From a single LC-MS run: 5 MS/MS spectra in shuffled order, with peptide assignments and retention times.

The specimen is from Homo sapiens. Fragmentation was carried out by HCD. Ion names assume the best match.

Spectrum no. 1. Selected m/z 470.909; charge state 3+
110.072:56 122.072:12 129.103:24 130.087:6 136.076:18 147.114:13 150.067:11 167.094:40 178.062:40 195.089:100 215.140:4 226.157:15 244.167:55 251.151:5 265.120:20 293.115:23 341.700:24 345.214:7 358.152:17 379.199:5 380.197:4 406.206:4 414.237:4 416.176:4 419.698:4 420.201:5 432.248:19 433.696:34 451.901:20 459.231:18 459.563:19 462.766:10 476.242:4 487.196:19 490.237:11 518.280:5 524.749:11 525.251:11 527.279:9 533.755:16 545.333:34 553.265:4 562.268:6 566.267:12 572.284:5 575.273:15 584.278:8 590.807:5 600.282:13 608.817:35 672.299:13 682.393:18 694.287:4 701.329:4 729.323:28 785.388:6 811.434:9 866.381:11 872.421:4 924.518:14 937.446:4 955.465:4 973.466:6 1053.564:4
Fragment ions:
b(2) 195.09
immonium H 110.07
y(2) 244.17
a(2) 167.09
y(10)(2+) 608.82
b(7)(2+) 433.70
y(5) 545.33
b(6) 729.32
y(6)(2+) 341.70
y(1)-H2O 129.10
internal YE 293.12
y(11)(3+) 451.90
internal YE-CO 265.12
y(4) 432.25
b(4) 487.20
immonium Y 136.08
y(6) 682.39
b(3) 358.15
b(9)(2+) 533.76
b(10)-H2O(2+) 575.27
y(2)-H2O 226.16
y(8) 924.52
y(1) 147.11
b(5) 600.28
b(8)(2+) 490.24
b(9)-H2O(2+) M+1 525.25
b(7) 866.38
b(9)-H2O(2+) 524.75
y(8)(2+) 462.77
y(7) 811.43
b(10)(2+) 584.28
y(3) 345.21
y(1)-NH3 130.09
y(9)-H2O(2+) 518.28
a(5) 572.28
internal HL 251.15
y(4)-H2O 414.24
y(9) 1053.56
internal LEH 380.20
a(6) 701.33
Plausible peptides:
1. GHYELEHLSTPK | 99%
RT: 33.7 min

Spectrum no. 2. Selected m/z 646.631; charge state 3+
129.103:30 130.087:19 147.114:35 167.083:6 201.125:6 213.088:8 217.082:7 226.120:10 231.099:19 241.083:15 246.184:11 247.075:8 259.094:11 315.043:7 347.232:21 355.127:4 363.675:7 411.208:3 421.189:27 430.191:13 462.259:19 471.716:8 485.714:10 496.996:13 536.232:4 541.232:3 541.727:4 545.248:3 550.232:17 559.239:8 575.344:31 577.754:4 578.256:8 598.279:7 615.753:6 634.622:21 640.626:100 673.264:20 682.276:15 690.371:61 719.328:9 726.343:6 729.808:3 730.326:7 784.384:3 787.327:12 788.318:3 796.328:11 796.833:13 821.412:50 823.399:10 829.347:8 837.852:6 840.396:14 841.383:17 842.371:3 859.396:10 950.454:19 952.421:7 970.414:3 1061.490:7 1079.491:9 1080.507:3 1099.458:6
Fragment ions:
p-H2O(3+) 640.63
y(6) 690.37
y(7) 821.41
y(1) 147.11
y(5) 575.34
y(1)-H2O 129.10
b(7)-H2O(2+) 421.19
y(3) 347.23
b(11)-H2O(2+) 673.26
y(8) 950.45
a(2) 231.10
y(4) 462.26
y(1)-NH3 130.09
b(9)-H2O(2+) 550.23
b(7)-H2O 841.38
b(11)(2+) 682.28
b(2)-H2O 241.08
y(14)(2+) 840.40
b(7)(2+) 430.19
b(13)(2+) M+1 796.83
b(13)-H2O(2+) 787.33
b(2) 259.09
y(2) 246.18
b(13)(2+) 796.33
b(8)-H2O(2+) 485.71
y(9) 1079.49
y(12)(2+) 719.33
b(9)(2+) 559.24
internal MD 247.08
b(6)-H2O(2+) 363.68
internal DT 217.08
y(9)-H2O 1061.49
internal TV 201.13
b(10)-H2O(2+) 615.75
b(14)-H2O(2+) 837.85
b(6)-H2O 726.34
b(9)-H2O 1099.46
b(3)-H2O 355.13
y(7)(2+) 411.21
b(12)-H2O(2+) 729.81
b(8)-H2O 970.41
Plausible peptides:
1. EENKKDDEEMDIDTVK | 99%
RT: 32.1 min

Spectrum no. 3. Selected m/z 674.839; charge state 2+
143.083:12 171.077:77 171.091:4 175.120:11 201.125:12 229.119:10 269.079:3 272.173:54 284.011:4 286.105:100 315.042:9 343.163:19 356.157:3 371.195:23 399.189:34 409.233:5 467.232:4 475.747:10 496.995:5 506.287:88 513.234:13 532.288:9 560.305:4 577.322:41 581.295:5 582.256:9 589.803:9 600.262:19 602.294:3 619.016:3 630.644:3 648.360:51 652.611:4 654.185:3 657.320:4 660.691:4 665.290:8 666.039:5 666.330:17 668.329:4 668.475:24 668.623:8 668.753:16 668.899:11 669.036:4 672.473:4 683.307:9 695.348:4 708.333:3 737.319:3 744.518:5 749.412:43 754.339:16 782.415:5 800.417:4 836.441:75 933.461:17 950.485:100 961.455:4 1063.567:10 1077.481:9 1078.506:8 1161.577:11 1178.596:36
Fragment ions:
y(9) 950.49
b(2) 286.11
y(4) 506.29
b(1) 171.08
y(8) 836.44
y(2) 272.17
y(6) 648.36
y(7) 749.41
y(5) 577.32
y(11) 1178.60
b(3) 399.19
a(3) 371.20
b(5) 600.26
internal DLN 343.16
p-NH3(2+) 666.33
y(9)-NH3 933.46
b(7)-H2O 754.34
b(4) 513.23
a(1) 143.08
internal DL-CO 201.13
y(1) 175.12
y(11)-NH3 1161.58
y(10) 1063.57
y(9)(2+) 475.75
internal DL 229.12
b(6)-H2O 683.31
y(10)(2+) 532.29
y(11)(2+) 589.80
b(5)-H2O 582.26
y(3) 409.23
y(9)-NH3(2+) 467.23
b(2)-NH3 269.08
Plausible peptides:
1. (ac)-QDLNSTAAPHPR | 99%
RT: 30.6 min

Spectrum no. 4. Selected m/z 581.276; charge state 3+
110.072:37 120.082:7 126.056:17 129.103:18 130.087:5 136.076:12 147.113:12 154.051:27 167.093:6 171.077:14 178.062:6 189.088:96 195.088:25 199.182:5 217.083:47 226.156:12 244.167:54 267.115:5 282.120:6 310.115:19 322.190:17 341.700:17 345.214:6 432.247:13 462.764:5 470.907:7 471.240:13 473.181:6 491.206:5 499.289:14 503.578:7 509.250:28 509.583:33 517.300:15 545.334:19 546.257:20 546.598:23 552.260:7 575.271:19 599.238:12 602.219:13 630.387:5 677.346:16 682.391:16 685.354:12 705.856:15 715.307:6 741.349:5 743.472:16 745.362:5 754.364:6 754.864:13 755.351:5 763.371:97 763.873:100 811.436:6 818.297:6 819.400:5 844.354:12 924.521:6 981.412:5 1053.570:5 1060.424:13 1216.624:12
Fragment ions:
y(13)(2+) M+1 763.87
y(13)(2+) 763.37
a(2) 189.09
y(2) 244.17
b(2) 217.08
immonium H 110.07
y(13)(3+) M+1 509.58
y(13)(3+) 509.25
internal GH 195.09
p-H2O(3+) 575.27
y(5) 545.33
internal N(deam)GH 310.12
y(1)-H2O 129.10
y(6)(2+) 341.70
y(6) 682.39
y(11)(2+) 677.35
y(12)(2+) 705.86
b(9) 1060.42
y(4) 432.25
y(13)-NH3(2+) 754.86
immonium Y 136.08
y(2)-H2O 226.16
y(10) 1216.62
y(1) 147.11
b(10)(2+) 599.24
y(12)(3+) 470.91
y(14)(3+) 552.26
y(8) 924.52
y(13)-H2O(2+) 754.36
y(7) 811.44
internal GH-CO 167.09
y(3) 345.21
b(7) 818.30
internal N(deam)GHY 473.18
y(8)(2+) 462.76
y(9) 1053.57
y(1)-NH3 130.09
Plausible peptides:
1. SEN(deam)GHYELEHLSTPK | 99%
RT: 35.9 min

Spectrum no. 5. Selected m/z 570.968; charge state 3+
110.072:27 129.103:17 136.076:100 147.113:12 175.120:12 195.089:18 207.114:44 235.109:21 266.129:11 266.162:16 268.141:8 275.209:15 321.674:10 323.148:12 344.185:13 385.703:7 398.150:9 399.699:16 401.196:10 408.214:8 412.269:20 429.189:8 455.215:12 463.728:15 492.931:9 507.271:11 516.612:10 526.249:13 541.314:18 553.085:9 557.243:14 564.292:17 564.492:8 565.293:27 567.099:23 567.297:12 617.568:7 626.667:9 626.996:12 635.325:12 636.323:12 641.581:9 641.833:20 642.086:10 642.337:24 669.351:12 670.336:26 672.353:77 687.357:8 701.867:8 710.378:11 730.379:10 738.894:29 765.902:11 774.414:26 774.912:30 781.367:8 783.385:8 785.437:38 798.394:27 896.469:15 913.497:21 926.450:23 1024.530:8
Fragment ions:
immonium Y 136.08
y(5) 672.35
a(2) 207.11
y(6) 785.44
y(13)(2+) M+1 774.91
y(12)(2+) 738.89
immonium H 110.07
p-NH3(3+) 565.29
b(7) 798.39
y(13)(2+) 774.41
b(6) 670.34
a(6) 642.34
b(8) 926.45
b(2) 235.11
y(7) 913.50
y(3) 412.27
y(4) 541.31
internal GH 195.09
y(1)-H2O 129.10
internal HK 266.16
b(7)(2+) 399.70
b(8)(2+) 463.73
y(2) 275.21
y(7)-NH3 896.47
b(5) 557.24
internal MEHK 526.25
y(1) 147.11
internal GHQ 323.15
b(8)-NH3(2+) 455.22
y(11)(2+) 710.38
y(13)-NH3(2+) 765.90
internal HQLQ 507.27
y(13)(3+) 516.61
y(12)-NH3(2+) 730.38
a(4) 401.20
internal MEH 398.15
y(12)(3+) 492.93
b(4) 429.19
y(11)-NH3(2+) 701.87
y(8)-NH3 1024.53
b(7)-NH3 781.37
Plausible peptides:
1. YAGHQLQQIMEHKK | 99%
RT: 33.7 min